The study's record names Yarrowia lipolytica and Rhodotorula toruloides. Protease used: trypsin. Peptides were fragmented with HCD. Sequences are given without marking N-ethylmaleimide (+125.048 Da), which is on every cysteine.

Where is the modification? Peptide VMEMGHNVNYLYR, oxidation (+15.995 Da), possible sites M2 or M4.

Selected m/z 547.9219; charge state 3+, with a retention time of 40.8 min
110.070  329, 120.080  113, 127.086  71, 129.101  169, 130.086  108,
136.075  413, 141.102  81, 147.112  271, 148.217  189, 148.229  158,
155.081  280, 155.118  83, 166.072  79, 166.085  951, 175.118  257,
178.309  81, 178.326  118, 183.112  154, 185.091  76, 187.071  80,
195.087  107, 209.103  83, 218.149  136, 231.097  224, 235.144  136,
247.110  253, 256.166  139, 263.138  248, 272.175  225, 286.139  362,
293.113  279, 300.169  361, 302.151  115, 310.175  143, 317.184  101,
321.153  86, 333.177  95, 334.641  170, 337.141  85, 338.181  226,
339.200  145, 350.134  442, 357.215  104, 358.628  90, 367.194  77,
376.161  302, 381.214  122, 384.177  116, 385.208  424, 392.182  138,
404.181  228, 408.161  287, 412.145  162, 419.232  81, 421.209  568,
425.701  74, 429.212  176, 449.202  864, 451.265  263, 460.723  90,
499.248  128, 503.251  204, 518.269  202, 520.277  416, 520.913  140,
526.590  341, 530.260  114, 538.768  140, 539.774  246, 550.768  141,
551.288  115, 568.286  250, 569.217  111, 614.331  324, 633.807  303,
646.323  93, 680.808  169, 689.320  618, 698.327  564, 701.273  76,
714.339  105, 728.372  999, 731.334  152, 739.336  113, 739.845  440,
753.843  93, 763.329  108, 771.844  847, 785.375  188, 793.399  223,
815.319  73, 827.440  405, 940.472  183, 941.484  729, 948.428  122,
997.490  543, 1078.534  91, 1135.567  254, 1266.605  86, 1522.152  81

What is seen for b2 at 247.110, y10^2 at 633.807 and y11^2 at 698.327 fits M2 and does not fit M4. M2 bears the modification, and the peptide is VM(ox)EMGHNVNYLYR.

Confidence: 99%
Annotation: immonium H (110.070) | immonium Y (136.075) | y1 (175.118) | b2-CH4SO (183.112) | b2 (247.110) | y2-NH3 (321.153) | y2 (338.181) | b7^2 (408.161) | y3 (451.265) | parent-CH4SO^3 (526.590) | y8^2 (539.774) | y9^2 (568.286) | y4 (614.331) | y10^2 (633.807) | y11-H2O^2 (689.320) | y11^2 (698.327) | b6 (701.273) | y5 (728.372) | y12-CH4SO^2 (739.845) | y12-NH3^2 (763.329) | y12^2 (771.844) | b7 (815.319) | y6 (827.440) | y7 (941.484) | y8 (1078.534) | y9 (1135.567) | y10 (1266.605)